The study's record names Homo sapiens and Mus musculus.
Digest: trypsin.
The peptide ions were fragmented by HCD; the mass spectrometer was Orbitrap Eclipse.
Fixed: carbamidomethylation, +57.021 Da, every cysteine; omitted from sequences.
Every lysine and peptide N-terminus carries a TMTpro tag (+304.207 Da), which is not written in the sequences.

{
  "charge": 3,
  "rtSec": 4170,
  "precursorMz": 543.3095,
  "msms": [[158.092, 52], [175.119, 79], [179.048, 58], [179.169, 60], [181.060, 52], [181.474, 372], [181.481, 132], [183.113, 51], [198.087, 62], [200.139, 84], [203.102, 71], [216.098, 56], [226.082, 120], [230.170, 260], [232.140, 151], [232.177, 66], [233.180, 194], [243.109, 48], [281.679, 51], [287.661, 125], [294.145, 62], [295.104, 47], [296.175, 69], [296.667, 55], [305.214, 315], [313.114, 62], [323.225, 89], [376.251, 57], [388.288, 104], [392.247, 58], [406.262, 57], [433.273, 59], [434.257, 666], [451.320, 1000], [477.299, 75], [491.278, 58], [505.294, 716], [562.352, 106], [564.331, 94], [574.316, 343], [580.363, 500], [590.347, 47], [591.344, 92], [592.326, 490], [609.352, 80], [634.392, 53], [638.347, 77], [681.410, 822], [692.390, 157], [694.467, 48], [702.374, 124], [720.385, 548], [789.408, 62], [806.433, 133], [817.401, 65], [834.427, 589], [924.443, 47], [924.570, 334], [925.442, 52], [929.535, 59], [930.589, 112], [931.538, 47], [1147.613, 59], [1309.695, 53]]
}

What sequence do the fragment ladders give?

At charge 3+, a precursor m/z of 543.3095 gives a neutral mass of 1626.907 Da.

y ladder, starting at 19.018 for water plus a proton, read from the C-terminus:
y1 451.320: +432.302 = K(+304.21)
y2 580.363: +129.043 = E
y3 681.410: +101.047 = T
Gap from the last y ion to MH+: 946.50 = residues not identified by this step

b ladder, read from the N-terminal end, beginning with a proton (1.007):
b1 434.257: +433.250 = E with the terminal +304.21
b2 505.294: +71.037 = A
b3 592.326: +87.032 = S
b4 720.385: +128.059 = Q
b5 834.427: +114.042 = N

Across the two ladders, b 834.427 to the complement of y 681.410: 113.08 = L/I

Peptide match EASQNITEK; calc. mass 1626.907 Da. Telling L from I takes more than these masses.

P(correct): 0.99
Peak annotations: int. SQ-18 = 198.09; int. SQ = 216.10; int. QN = 243.11; y2-18^2+ = 281.68; whole tag = 305.21; a1 = 406.26; b1 = 434.26; y1 = 451.32; a2 = 477.30; b2 = 505.29; y2-18 = 562.35; a3 = 564.33; b3-18 = 574.32; y2 = 580.36; b3 = 592.33; y3 = 681.41; a4 = 692.39; b4-18 = 702.37; b4 = 720.39; a5 = 806.43; b5-17 = 817.40; b5 = 834.43